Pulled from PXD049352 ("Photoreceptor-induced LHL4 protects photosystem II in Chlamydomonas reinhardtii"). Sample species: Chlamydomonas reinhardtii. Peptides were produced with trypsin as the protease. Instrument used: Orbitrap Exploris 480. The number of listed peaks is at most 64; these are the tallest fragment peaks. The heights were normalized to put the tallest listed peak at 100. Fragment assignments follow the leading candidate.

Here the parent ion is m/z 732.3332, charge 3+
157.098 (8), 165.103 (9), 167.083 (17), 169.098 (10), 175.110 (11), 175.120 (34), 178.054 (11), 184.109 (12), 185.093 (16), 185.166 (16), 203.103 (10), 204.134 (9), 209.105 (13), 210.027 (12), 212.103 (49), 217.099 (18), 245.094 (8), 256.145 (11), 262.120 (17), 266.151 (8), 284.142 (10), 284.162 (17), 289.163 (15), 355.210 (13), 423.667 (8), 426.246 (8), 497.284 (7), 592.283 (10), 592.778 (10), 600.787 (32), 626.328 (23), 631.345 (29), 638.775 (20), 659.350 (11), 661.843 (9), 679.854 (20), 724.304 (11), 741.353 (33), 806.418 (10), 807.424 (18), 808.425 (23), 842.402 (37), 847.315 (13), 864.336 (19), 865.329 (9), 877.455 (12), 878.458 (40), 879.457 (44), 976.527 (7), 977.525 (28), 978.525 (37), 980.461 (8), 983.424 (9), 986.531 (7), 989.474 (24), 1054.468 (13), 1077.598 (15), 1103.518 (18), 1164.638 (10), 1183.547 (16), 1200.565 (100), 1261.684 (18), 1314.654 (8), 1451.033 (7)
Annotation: y11 1200.565, y8 842.402, y7 741.353, y11++ 600.787, y9 989.474, y6 626.328, b9-H2O 864.336, y10 1103.518, b2 262.120, y11-NH3 1183.547, y3 355.210, b2-NH3 245.094, y4 426.246, y5 497.284
Shortlist:
1. FNGSGGC[+57.0215]TTIPNFTDEAAHAK - 99%
PTMs: carbamidomethylation on C7
Elemental formula: C93H139N27O33S
Share of listed intensity explained: 31%
Backbone bonds with an ion: 10 of 20
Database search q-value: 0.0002
From protein: Rieske domain-containing protein (CHLRE_06g305650v5, A0A2K3DR97)
Protein positions: 296-316
Species: Chlamydomonas reinhardtii
Observed mass: 2193.978 Da
Order taken from the database: F1-N2, G3-I10, H19-K21